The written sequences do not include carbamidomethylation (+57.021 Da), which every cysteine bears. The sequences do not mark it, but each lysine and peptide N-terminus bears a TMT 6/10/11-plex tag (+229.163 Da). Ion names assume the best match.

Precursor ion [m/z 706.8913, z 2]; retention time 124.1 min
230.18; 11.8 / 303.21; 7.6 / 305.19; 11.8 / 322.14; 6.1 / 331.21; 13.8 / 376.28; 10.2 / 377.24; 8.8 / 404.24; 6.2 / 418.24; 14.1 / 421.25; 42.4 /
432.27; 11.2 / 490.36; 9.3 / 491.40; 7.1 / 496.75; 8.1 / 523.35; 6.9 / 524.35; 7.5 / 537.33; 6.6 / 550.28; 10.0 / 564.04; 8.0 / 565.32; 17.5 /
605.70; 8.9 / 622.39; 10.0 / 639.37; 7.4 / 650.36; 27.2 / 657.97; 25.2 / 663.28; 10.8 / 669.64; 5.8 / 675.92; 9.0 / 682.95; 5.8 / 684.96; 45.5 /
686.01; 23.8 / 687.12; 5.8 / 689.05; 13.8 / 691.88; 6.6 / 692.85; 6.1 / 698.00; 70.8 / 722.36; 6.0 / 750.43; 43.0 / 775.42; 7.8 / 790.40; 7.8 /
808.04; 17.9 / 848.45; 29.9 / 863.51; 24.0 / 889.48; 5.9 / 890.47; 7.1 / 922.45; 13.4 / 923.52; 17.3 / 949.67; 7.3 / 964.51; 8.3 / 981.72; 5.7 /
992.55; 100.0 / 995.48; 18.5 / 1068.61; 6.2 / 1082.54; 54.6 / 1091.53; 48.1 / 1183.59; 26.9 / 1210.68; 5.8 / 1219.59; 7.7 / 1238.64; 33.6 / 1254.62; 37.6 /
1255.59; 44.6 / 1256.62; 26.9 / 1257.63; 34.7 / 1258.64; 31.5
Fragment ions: y2+ +FR (322.14); y3+ +V (421.25); y4+ +E (550.28); y5+ +L (663.28); y7+ +GQ (848.45); y8+ +F (995.48); y9+ +S (1082.54); b1+ +T (331.21); b2+ +S (418.24); b3+ +F (565.32); b4+ +G (622.39); b5+ +Q (750.43); b6+ +L (863.51); b7+ +E (992.55); b8+ +V (1091.53); b9+ +F (1238.64); y2-NH3+ (305.19); y3-NH3+ (404.24); a1+ (303.21); a3+ (537.33); a5+ (722.36); a7+ (964.51); a9+ (1210.68); p-H2O++ (698.00)
Potential peptides:
- TSFGQLEVFR, 0.99
Elemental formula: C62[13C]4H102N15[15N]O18; Calculated monoisotopic mass: 1411.7663 Da; Precursor error: +1.3 ppm; Explained intensity: 51%; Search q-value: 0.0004; Source protein: AP-5 complex subunit mu-1 (AP5M1, Q9H0R1); Protein positions: 373-382; Protein's organism: Homo sapiens; Measured neutral mass: 1411.768 Da; Residues whose order the peaks leave open: none

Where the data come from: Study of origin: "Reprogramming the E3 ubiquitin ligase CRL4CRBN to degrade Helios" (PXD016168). Sample from Homo sapiens. Sample details: run type: fraction series; strain: Jurkat; material: cells; health: T-cell acute lymphoblastic leukemia cell line; time: 4 hours; tmt channels: vehicle (DMSO) x3, ALV1 1 µM, ALV2 1 µM; fraction: 2. The digestion used trypsin. Instrument used: Orbitrap Fusion Lumos. Fragmentation used: CID. Low-resolution MS/MS; allow 0.5 m/z on fragment masses.